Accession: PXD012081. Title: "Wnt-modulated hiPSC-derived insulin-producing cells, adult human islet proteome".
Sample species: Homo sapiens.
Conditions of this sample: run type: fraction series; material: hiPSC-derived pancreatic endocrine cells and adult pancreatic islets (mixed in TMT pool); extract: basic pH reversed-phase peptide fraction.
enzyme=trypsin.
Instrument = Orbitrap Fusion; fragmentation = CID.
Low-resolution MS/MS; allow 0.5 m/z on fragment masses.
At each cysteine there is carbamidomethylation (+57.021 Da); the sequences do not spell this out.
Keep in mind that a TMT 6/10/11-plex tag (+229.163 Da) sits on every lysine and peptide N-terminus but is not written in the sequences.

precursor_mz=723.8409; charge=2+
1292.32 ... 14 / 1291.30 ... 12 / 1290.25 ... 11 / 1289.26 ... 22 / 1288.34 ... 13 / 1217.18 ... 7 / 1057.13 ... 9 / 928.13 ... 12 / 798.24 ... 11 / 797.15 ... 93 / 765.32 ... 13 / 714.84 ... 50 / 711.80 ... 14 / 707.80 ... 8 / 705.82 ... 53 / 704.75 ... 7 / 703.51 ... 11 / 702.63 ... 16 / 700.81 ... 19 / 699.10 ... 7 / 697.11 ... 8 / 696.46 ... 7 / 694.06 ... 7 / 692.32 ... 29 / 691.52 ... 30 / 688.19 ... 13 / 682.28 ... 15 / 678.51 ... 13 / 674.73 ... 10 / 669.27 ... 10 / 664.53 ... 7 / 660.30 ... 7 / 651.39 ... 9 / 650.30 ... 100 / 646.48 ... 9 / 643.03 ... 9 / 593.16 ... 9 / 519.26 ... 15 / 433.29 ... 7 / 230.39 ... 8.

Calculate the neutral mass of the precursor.
In daltons, 1445.667, from (m/z − 1.00728) × 2.

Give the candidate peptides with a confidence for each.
{"CEYDGCGK": "almost certain"}

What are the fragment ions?
433.29 y2; 519.26 b2; 593.16 y3; 650.30 y4; 651.39 y4 isotope; 682.28 b3; 714.84 parent-H2O++; 765.32 y5; 797.15 b4; 798.24 b4 isotope

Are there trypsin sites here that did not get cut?
No missed sites.

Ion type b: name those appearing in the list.
b2, b3 and b4.